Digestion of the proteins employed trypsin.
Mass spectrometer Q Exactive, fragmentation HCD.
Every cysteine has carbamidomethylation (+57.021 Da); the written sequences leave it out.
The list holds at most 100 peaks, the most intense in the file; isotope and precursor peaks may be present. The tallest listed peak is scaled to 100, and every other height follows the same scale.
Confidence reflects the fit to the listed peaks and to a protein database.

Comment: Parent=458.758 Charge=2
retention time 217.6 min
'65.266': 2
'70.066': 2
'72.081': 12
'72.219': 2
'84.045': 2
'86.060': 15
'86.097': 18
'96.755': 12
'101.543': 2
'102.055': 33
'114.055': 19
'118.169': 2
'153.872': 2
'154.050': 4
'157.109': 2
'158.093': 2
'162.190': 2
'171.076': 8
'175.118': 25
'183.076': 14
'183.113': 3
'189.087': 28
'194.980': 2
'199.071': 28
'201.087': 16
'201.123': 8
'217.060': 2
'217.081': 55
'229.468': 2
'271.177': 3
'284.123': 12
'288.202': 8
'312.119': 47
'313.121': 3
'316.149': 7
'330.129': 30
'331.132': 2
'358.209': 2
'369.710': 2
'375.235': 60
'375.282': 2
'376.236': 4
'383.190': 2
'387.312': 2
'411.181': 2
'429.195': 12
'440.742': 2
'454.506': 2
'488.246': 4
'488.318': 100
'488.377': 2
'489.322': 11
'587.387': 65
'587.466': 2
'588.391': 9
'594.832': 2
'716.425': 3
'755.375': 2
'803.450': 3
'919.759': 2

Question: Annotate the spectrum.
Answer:
m/z 72.081: V immonium
m/z 84.045: E-H2O immonium
m/z 86.060: a(1)
m/z 86.097: L/I immonium
m/z 102.055: E immonium
m/z 114.055: b(1)
m/z 157.109: y(1)-H2O
m/z 158.093: y(1)-NH3
m/z 175.118: y(1)
m/z 183.076: b(2)-H2O
m/z 183.113: int IS-H2O
m/z 189.087: int SE-CO
m/z 199.071: int SE-H2O
m/z 201.087: b(2)
m/z 201.123: int IS
m/z 217.081: int SE
m/z 271.177: y(2)-NH3
m/z 288.202: y(2)
m/z 312.119: b(3)-H2O
m/z 313.121: b(3)-H2O isotope
m/z 316.149: int SEV
m/z 330.129: b(3)
m/z 331.132: b(3) isotope
m/z 358.209: y(3)-NH3
m/z 375.235: y(3)
m/z 376.236: y(3) isotope
m/z 429.195: b(4)
m/z 488.318: y(4)
m/z 489.322: y(4) isotope
m/z 587.387: y(5)
m/z 588.391: y(5) isotope
m/z 716.425: y(6)

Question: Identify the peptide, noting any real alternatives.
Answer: [+42.0106]-ASEVISLR
Confidence: very strong, 99%